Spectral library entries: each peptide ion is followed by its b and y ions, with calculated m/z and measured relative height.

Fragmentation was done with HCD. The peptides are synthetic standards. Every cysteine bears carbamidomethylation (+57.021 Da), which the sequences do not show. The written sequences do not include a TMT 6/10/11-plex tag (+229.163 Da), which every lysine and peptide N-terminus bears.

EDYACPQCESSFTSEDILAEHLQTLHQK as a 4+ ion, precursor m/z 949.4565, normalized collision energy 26
376.276 [0.111] (y1)
708.340 [0.222] (b4)
717.407 [0.111] (y10++)
773.949 [0.111] (y11++)
868.371 [1.000] (b5)
944.134 [0.111] (y22+++)
976.485 [0.111] (y23+++)
996.042 [0.222] (y15++)
1046.565 [0.333] (y16++)
1093.482 [0.111] (b7)
1120.100 [0.111] (y17++)
1163.616 [0.111] (y18++)
1207.132 [0.111] (y19++)

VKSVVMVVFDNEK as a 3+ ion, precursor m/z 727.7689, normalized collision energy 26
310.184 [0.010] (y3++)
376.276 [0.210] (y1)
436.802 [0.140] (b4++)
441.232 [0.070] (y5++)
486.336 [0.180] (b5++)
490.766 [0.050] (y6++)
505.318 [0.070] (y2)
540.300 [0.020] (y7++)
551.857 [0.280] (b6++)
601.391 [0.700] (b7++)
650.925 [1.000] (b8++)
724.459 [0.300] (b9++)
734.388 [0.280] (y4)
781.973 [0.300] (b10++)
838.994 [0.080] (b11++)
881.457 [0.530] (y5)
903.515 [0.120] (b12++)
927.034 [0.030] (y12++)
971.665 [0.020] (b5)
980.525 [0.280] (y6)
1079.593 [0.090] (y7)
1102.706 [0.030] (b6)
1201.774 [0.060] (b7)
1210.634 [0.070] (y8)
1300.843 [0.050] (b8)
1309.702 [0.050] (y9)

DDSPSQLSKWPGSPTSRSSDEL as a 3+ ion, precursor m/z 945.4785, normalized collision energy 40
132.102 [0.020] (y1)
345.197 [0.420] (b1)
460.224 [1.000] (b2)
547.256 [0.370] (b3)
644.309 [0.020] (b4)
706.337 [0.020] (y6)
708.890 [0.180] (b9++)
731.341 [0.140] (b5)
793.369 [0.030] (y7)
801.930 [0.070] (b10++)
859.399 [0.210] (b6)
888.460 [0.010] (y14++)
922.483 [0.010] (b13++)
991.469 [0.060] (y9)
1059.516 [0.060] (b8)
1078.501 [0.020] (y10)
1135.523 [0.030] (y11)
1144.590 [0.020] (y19++)
1188.106 [0.010] (y20++)
1232.575 [0.210] (y12)
1418.655 [0.050] (y13)

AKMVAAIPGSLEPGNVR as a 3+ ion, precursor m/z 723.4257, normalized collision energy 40
175.119 [0.130] (y1)
271.656 [0.010] (y5++)
274.187 [0.030] (y2)
301.207 [0.040] (b1)
329.736 [0.090] (b2++)
388.230 [0.010] (y3)
395.257 [0.300] (b3++)
444.791 [0.580] (b4++)
480.309 [1.000] (b5++)
513.272 [0.010] (y10++)
515.828 [0.700] (b6++)
542.305 [0.600] (y5)
572.370 [0.090] (b7++)
658.465 [0.060] (b2)
671.347 [0.050] (y6)
784.431 [0.030] (y7)
789.506 [0.060] (b3)
871.463 [0.030] (y8)
888.574 [0.060] (b4)
928.485 [0.080] (y9)
959.611 [0.120] (b5)
1025.537 [0.270] (y10)
1030.648 [0.090] (b6)
1138.621 [0.010] (y11)
1143.732 [0.020] (b7)
1209.659 [0.010] (y12)
1280.696 [0.010] (y13)

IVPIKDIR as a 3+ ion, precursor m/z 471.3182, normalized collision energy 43
175.119 [0.540] (y1)
288.203 [1.000] (y2)
343.254 [0.510] (b1)
403.230 [0.040] (y3)
442.323 [0.550] (b2)
485.816 [0.160] (y6++)
505.362 [0.050] (b5++)
535.350 [0.080] (y7++)
539.375 [0.020] (b3)
562.876 [0.320] (b6++)
652.460 [0.040] (b4)
760.488 [0.010] (y4)
970.625 [0.120] (y6)
1069.693 [0.020] (y7)

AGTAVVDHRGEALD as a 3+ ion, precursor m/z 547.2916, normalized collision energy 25
134.045 [0.139] (y1)
247.129 [0.153] (y2)
318.166 [0.028] (y3)
399.199 [0.264] (y7++)
456.712 [0.125] (y8++)
490.772 [0.069] (b8++)
506.246 [0.222] (y9++)
530.314 [0.486] (b4)
555.781 [0.069] (y10++)
568.822 [0.111] (b9++)
597.333 [0.028] (b10++)
629.382 [0.486] (b5)
660.331 [0.069] (y6)
661.854 [0.236] (b11++)
697.373 [1.000] (b12++)
728.450 [0.056] (b6)
753.915 [0.333] (b13++)
797.390 [0.139] (y7)
843.477 [0.181] (b7)
912.417 [0.319] (y8)
1011.485 [0.139] (y9)

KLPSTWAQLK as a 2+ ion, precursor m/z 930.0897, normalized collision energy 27
376.276 [0.750] (y1)
489.360 [0.375] (y2)
587.428 [0.875] (b1)
617.418 [0.250] (y3)
685.913 [0.250] (b8++)
688.456 [0.125] (y4)
700.512 [1.000] (b2)
742.456 [0.250] (b9++)
1159.667 [0.875] (y8)
1242.761 [0.125] (b7)
1272.751 [0.375] (y9)
1370.820 [0.250] (b8)
1483.904 [0.250] (b9)

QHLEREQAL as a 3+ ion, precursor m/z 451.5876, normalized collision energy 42
132.102 [0.280] (y1)
203.139 [0.060] (y2)
248.147 [0.190] (b2++)
304.690 [0.060] (b3++)
358.229 [1.000] (b1)
369.211 [0.130] (b4++)
447.261 [0.190] (b5++)
495.288 [0.630] (b2)
511.783 [0.190] (b6++)
575.812 [0.190] (b7++)
608.372 [0.080] (b3)
611.331 [0.010] (b8++)
616.341 [0.050] (y5)
737.414 [0.060] (b4)
745.384 [0.170] (y6)
858.468 [0.090] (y7)
995.527 [0.010] (y8)

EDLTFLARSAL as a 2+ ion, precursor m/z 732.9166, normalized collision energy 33
132.102 [0.050] (y1)
203.139 [0.060] (y2)
290.171 [0.040] (y3)
359.213 [0.310] (b1)
446.272 [0.060] (y4)
474.240 [1.000] (b2)
517.309 [0.080] (y5)
587.324 [0.160] (b3)
588.335 [0.690] (b8++)
630.393 [0.090] (y6)
631.851 [0.210] (b9++)
667.369 [0.350] (b10++)
688.371 [0.250] (b4)
777.462 [0.140] (y7)
835.440 [0.400] (b5)
878.509 [0.200] (y8)
948.524 [0.250] (b6)
991.594 [0.540] (y9)
1019.561 [0.140] (b7)
1106.620 [0.190] (y10)

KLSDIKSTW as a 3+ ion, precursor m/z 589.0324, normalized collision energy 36
205.097 [0.080] (y1)
294.218 [0.160] (b1++)
306.145 [0.050] (y2)
350.760 [0.090] (b2++)
394.276 [0.110] (b3++)
451.789 [1.000] (b4++)
508.331 [0.090] (b5++)
587.428 [0.060] (b1)
686.960 [0.070] (b6++)
700.512 [0.030] (b2)
730.476 [0.030] (b7++)
750.435 [0.130] (y4)
781.000 [0.040] (b8++)
863.519 [0.240] (y5)
902.571 [0.170] (b4)
978.546 [0.050] (y6)
1015.655 [0.060] (b5)
1065.578 [0.100] (y7)
1178.662 [0.090] (y8)